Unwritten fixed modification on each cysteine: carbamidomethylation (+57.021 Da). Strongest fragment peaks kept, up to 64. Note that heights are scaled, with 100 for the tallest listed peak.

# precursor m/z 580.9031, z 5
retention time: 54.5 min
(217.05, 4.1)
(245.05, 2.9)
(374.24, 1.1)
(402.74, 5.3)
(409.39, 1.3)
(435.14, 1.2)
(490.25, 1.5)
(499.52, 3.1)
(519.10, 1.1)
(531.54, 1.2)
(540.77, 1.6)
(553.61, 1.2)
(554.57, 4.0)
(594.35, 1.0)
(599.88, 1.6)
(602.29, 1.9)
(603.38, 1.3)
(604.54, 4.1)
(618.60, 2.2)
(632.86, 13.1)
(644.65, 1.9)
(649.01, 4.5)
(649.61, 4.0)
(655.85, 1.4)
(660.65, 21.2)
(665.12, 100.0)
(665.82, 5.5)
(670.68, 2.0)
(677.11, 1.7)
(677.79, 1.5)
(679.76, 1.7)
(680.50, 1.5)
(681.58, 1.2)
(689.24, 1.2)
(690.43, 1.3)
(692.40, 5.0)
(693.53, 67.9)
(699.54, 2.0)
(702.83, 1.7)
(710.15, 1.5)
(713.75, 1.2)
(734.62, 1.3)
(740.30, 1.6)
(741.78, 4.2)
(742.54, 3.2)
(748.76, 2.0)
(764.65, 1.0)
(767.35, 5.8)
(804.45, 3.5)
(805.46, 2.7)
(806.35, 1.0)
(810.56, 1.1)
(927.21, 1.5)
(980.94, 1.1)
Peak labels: 217.05 (a2) | 245.05 (b2) | 402.74 (y8²⁺) | 692.40 (y21³⁺) | 741.78 (y16²⁺) | 804.45 (y8)
Assignment: MLEIDPQKVNIHGGAVSLGHPIGM[Oxidation]SGAR [0.99]
Calculated mass: 2899.4797 Da; Share of listed intensity explained: 8%; Protein: Acetyl-CoA acetyltransferase, mitochondrial (Acat1, Q8QZT1); Taxon: Mus musculus; Neutral mass: 2899.479 Da

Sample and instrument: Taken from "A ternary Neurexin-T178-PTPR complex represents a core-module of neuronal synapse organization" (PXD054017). The study covers Mus musculus and Rattus norvegicus. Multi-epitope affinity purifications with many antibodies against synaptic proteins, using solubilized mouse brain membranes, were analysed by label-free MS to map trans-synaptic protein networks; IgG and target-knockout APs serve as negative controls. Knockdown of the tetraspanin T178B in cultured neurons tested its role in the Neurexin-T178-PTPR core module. Conditions of this sample: material: brain membrane fraction; treatment: affinity purification with anti-NRX1-3; method: Orbitrap Elite, CID top10. The digesting enzyme was trypsin. Fragment masses are of low resolution, good to about 0.5 m/z.